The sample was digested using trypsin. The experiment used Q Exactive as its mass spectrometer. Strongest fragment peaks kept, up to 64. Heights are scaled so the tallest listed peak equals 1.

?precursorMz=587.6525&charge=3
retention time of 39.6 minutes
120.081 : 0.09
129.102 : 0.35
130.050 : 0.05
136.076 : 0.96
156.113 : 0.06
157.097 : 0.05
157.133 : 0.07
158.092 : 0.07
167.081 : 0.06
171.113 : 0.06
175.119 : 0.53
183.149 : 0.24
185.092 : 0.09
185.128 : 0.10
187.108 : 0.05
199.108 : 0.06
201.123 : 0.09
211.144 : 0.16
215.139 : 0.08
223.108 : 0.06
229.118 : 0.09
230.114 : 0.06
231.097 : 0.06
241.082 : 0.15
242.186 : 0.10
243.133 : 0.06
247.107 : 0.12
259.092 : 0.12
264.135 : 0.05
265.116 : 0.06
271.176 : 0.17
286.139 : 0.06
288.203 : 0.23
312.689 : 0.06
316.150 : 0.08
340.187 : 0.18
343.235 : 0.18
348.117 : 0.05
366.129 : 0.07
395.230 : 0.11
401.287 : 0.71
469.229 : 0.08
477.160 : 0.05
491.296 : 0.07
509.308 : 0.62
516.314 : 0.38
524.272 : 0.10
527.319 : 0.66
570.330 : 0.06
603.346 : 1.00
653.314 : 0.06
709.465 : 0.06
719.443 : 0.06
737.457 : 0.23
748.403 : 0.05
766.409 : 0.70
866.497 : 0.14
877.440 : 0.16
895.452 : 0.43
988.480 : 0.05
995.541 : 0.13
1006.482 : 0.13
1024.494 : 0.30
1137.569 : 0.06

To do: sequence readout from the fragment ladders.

Precursor m/z = 587.6525, charge = 3+, neutral mass = 1759.936 Da.

For the y series, read from the C-terminus and start from water plus a proton (19.018):
y1 175.119: +156.101 = R
y2 288.203: +113.084 = L/I
y3 401.287: +113.084 = L/I
y4 516.314: +115.027 = D
y5 603.346: +87.032 = S
y6 766.409: +163.063 = Y
y7 895.452: +129.043 = E
y8 1024.494: +129.042 = E
y9 1137.569: +113.075 = L/I
What remains between the final y ion and the whole peptide (MH+)? 623.37 = a gap, not read here

b ions in order from the N-terminus, measured from a proton (1.007):
b2 242.186: +241.179 = perhaps K + L/I (order unknown)
b3 343.235: +101.049 = T
b5 527.319: +184.084 = perhaps P + S (order unknown)
b7 737.457: +210.138 = perhaps L/I + P (order unknown)
b8 866.497: +129.040 = E
b9 995.541: +129.044 = E

From b 527.319, y 1137.569 and the neutral mass: 97.06 = P

The steps fix <gap 241.179>T<gap 184.084>PLEEYSDLLR, where a mass stands for residues that they leave open. L stands for leucine or isoleucine, which have the same mass.

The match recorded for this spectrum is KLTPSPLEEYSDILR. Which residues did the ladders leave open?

KL weighs 241.179, for the gap of 241.179.
PS weighs 184.085, for the gap of 184.084.
Whole peptide: calculated 1759.936 Da, measured 1759.936.

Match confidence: confident, 99%
Annotation:
175.119	y1
288.203	y2
401.287	y3
516.314	y4
603.346	y5
766.409	y6
895.452	y7
1024.494	y8
1137.569	y9
242.186	b2
343.235	b3
527.319	b5
312.689	b6^2
737.457	b7
866.497	b8
995.541	b9
158.092	y1-NH3
271.176	y2-NH3
748.403	y6-H2O
877.440	y7-H2O
1006.482	y8-H2O
509.308	b5-H2O
719.443	b7-H2O
709.465	a7
157.097	int. PS-CO
167.081	int. PS-H2O
171.113	int. TP-CO
183.149	int. PL-CO
185.092	int. PS
199.108	int. TP
201.123	int. DI-CO
211.144	int. PL
215.139	int. LT
229.118	int. DI
231.097	int. EE-CO
241.082	int. EE-H2O
243.133	int. LE
259.092	int. EE
286.139	int. TPS
316.150	int. SDI
340.187	int. PLE
348.117	int. YSD-H2O
366.129	int. YSD
395.230	int. PSPL
469.229	int. PLEE
524.272	int. PSPLE
653.314	int. PSPLEE
136.076	immonium Y